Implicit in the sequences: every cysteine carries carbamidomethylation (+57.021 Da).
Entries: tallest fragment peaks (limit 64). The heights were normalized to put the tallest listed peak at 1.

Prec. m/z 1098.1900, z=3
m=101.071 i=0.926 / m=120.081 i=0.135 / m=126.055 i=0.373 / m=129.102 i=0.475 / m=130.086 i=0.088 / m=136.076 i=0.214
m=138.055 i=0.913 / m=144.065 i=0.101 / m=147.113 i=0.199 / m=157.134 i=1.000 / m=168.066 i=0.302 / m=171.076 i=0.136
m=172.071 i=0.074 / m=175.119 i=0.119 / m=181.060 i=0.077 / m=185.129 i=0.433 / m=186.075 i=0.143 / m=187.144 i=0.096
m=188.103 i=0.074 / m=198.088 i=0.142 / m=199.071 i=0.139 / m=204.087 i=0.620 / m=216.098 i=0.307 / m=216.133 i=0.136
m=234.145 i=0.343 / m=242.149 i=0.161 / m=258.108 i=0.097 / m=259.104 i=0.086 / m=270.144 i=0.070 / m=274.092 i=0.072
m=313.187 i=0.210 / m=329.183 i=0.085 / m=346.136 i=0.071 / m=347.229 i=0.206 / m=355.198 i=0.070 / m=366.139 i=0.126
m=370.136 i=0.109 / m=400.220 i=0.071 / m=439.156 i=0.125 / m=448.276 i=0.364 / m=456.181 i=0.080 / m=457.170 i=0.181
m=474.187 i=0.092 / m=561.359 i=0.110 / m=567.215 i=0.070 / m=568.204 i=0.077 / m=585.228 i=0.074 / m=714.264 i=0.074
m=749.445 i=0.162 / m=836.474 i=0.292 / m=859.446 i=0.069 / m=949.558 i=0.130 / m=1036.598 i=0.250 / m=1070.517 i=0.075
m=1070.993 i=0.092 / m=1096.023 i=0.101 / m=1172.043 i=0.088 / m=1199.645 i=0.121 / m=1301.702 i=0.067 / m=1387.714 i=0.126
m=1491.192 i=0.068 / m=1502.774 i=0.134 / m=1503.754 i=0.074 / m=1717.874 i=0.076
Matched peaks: 147.113 y1 | 234.145 y2 | 347.229 y3 | 448.276 y4 | 561.359 y5 | 749.445 y7 | 836.474 y8 | 949.558 y9 | 1036.598 y10 | 1199.645 y11 | 1387.714 y13 | 1502.774 y14 | 1717.874 y16 | 859.446 y16²⁺ | 1096.023 y20²⁺ | 185.129 b2 | 313.187 b3 | 400.220 b4 | 129.102 y1-H2O | 130.086 y1-NH3 | 216.133 y2-H2O | 157.134 a2 | 329.183 LQS internal | 474.187 TEQD internal | 101.071 imm(Q) | 136.076 imm(Y)
Assignment: ALQSGN[Deamidated]SQESVTEQDSKDSTYSLSSTLTLSK
Estimated probability: 0.60
Alternative assignments: ALQSGNSQ[Deamidated]ESVTEQDSKDSTYSLSSTLTLSK [0.30]; ALQSGNSQESVTEQ[Deamidated]DSKDSTYSLSSTLTLSK [0.05]
Too few site-determining ions to place the modification firmly.

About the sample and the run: The sample was obtained from Homo sapiens. Sample details: material: peripheral blood mononuclear cells; treatment: inflammatory stimulation plus dexamethasone; extract: cytoplasmic proteins. The spectra were recorded with HCD fragmentation.